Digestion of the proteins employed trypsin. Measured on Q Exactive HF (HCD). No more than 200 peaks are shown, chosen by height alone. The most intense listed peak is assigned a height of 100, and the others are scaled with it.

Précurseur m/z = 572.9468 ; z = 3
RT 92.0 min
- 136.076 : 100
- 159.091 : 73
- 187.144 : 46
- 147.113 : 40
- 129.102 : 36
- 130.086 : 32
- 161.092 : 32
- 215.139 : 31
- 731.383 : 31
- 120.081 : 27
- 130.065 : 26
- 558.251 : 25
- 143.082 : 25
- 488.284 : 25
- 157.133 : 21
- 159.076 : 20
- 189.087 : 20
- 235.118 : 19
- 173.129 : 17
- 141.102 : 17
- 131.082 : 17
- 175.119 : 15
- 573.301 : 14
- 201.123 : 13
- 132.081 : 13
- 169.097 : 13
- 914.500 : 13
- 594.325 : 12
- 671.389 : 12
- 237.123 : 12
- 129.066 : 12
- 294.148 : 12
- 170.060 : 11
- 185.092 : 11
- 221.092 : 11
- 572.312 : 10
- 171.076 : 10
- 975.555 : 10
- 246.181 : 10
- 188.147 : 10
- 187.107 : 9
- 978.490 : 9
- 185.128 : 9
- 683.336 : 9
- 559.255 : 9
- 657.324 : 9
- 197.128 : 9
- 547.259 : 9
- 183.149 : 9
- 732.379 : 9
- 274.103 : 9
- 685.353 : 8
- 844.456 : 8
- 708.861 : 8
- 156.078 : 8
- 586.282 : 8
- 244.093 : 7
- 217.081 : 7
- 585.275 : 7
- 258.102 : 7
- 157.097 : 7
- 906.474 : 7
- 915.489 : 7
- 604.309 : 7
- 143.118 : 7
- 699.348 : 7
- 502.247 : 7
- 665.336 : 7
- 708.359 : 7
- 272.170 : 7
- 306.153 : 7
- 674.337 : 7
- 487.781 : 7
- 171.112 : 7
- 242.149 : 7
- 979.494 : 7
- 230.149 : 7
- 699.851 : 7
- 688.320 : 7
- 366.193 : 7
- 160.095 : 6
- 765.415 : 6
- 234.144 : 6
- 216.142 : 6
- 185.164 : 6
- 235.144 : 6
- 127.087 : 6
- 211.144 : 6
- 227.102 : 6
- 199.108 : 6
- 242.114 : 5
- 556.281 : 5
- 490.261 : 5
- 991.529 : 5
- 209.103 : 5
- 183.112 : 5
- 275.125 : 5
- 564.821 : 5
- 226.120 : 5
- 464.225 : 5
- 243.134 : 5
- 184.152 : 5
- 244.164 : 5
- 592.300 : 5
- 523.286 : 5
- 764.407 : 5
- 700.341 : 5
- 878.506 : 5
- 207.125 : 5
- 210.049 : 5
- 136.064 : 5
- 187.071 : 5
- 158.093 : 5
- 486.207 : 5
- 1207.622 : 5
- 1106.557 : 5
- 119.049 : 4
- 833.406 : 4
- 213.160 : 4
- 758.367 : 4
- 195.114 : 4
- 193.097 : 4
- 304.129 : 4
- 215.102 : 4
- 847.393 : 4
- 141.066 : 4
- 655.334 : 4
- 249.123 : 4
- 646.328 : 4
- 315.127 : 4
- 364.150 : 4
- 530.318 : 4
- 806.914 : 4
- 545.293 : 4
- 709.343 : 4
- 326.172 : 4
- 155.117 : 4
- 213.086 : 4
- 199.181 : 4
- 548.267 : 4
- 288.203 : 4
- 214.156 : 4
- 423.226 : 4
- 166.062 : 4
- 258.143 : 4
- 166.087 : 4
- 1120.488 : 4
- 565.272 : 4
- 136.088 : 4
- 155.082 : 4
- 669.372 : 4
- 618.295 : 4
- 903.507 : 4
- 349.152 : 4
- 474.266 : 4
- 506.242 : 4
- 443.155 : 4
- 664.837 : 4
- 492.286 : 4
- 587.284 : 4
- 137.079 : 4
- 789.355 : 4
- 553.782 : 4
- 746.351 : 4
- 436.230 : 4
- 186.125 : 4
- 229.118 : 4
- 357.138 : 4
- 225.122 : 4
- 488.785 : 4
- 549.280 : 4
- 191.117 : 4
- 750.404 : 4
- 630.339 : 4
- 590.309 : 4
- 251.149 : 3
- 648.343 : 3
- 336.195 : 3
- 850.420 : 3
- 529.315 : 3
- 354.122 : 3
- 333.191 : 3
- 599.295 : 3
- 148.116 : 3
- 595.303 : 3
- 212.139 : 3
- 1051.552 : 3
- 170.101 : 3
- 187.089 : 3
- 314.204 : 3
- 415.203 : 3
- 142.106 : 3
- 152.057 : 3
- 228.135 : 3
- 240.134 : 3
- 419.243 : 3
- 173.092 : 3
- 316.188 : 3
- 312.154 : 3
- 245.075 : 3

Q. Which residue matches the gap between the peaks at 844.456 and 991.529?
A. gap=147.073; residue=phenylalanine (F); residue mass=147.068

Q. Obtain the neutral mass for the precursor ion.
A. Take the m/z, subtract 1.00728, multiply what remains by 3, and you get 1715.819 Da.

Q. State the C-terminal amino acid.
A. Lysine [K].

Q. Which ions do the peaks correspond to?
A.
- y1 +K, 147.113
- y2 +V, 246.181
- y4 +NY, 523.286
- y5 +A, 594.325
- y6 +H, 731.383
- y6++, 366.193
- y7 +I, 844.456
- y8 +F, 991.529
- y9 +D, 1106.557
- y9++, 553.782
- y10 +T, 1207.622
- y10++, 604.309
- y12++ +GT, 683.336
- b2 +ST, 189.087
- y1-H2O, 129.102
- y1-NH3, 130.086
- y10-H2O++, 595.303
- y11-NH3++, 646.328
- y12-H2O++, 674.337
- b2-H2O, 171.076
- a2, 161.092
- int(ANY), 349.152
- int(TDF), 364.150
- int(IHAN), 436.230
- int(HANY), 486.207
- immonium F, 120.081
- immonium Y, 136.076
- immonium Y 13C, 137.079
- y1 13C, 148.116

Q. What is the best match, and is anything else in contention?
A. STYGTTDFIHANYVK
Assignment confidence: 99%

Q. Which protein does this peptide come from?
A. Protein tyrosine phosphatase-like protein egg-3 (egg-3, Q20402, Caenorhabditis elegans), residues 290 to 304.

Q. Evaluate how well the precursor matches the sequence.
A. That is an error of +1.8 ppm, since the calculated m/z is 572.9458.